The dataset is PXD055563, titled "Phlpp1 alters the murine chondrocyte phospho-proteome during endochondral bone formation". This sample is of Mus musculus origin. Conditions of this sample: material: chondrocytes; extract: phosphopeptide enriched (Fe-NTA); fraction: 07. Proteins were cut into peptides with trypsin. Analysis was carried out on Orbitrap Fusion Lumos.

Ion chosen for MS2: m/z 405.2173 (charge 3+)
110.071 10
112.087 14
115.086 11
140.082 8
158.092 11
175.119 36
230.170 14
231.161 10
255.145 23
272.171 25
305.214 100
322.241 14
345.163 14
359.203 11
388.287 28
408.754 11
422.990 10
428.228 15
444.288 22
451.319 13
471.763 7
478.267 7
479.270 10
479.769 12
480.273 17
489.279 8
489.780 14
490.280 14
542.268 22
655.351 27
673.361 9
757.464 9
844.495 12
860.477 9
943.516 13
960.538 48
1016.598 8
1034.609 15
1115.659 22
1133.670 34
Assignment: (tmtpro)-RLNS(ph)SPR
Confidence: low, 55%
Next best: (tmtpro)-RLNSS(ph)PR [low, 45%]
The doubt is over which residue is modified.
Taxon: Mus musculus; Neutral mass: 1212.630 Da
Explained peaks for the first candidate:
m/z 112.087: R-17 immonium
m/z 158.092: y1-17
m/z 175.119: y1
m/z 231.161: b1^2+
m/z 255.145: y2-17
m/z 272.171: y2
m/z 305.214: tag ion
m/z 359.203: y3
m/z 428.228: b4^2+
m/z 542.268: y5-98
m/z 655.351: y6-98
m/z 757.464: b4-98
m/z 844.495: b5-98